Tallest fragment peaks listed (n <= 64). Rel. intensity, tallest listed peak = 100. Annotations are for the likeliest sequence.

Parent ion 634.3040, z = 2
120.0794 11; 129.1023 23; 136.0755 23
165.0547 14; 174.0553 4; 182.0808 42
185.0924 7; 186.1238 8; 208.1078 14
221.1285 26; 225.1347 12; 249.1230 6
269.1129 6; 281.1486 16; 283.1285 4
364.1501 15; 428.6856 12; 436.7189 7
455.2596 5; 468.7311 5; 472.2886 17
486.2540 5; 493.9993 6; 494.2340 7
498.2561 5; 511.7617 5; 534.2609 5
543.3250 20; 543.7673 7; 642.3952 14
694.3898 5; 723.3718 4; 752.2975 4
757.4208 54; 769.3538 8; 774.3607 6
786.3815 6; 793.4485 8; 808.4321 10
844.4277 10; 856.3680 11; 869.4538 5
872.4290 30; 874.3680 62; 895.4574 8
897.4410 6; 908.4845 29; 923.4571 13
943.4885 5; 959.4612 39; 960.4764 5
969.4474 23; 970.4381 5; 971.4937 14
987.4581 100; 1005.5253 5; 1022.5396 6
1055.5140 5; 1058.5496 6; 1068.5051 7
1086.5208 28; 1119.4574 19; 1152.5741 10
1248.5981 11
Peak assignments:
  136.0755 imm(Y)
  182.0808 y_1
  185.0924 a_2
  281.1486 y_2
  428.6856 b_8-H2O^2+
  494.2340 b_9^2+
  543.7673 b_10^2+
  694.3898 y_6
  793.4485 y_7
  856.3680 b_8-H2O
  874.3680 b_8
  908.4845 y_8
  923.4571 b_9-CH4SO
  959.4612 a_9
  969.4474 b_9-H2O
  970.4381 b_9-NH3
  987.4581 b_9
  1055.5140 y_9
  1068.5051 b_10-H2O
  1086.5208 b_10
  1152.5741 y_10
Possible identities:
#1 DPM(+15.99)DVRGSIVY | almost certain, 99%
Modified residues: oxidation on M3; Elemental formula: C54H86N14O19S; Calculated mass: 1266.5914 Da; Precursor mass error: +1.6 ppm; Matched intensity: 50%; Backbone bonds with an ion: 8 of 10; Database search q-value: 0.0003; Protein: Neurogenic locus notch homolog protein 1 (NOTCH1, P46531); Position in protein: 1667-1677; Protein's organism: Homo sapiens; Stretches of unproven order: R6-S8

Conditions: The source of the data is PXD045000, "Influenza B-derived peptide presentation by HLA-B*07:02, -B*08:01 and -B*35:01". organism=Homo sapiens. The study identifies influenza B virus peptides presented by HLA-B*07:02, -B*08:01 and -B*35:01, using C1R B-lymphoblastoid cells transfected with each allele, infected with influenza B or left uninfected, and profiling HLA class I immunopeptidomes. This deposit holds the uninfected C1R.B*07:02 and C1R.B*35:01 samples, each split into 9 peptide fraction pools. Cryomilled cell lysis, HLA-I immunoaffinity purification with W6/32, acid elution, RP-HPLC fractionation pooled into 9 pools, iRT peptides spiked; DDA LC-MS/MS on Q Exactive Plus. Conditions of this sample: strain: C1R.B*35:01; material: B-lymphoblastoid cells; genotype: transfected with HLA-B*35:01; treatment: uninfected; extract: HLA class I peptides immunopurified with W6/32 antibody; fraction: pool 8. The peptides went into the measurement without being digested by a protease.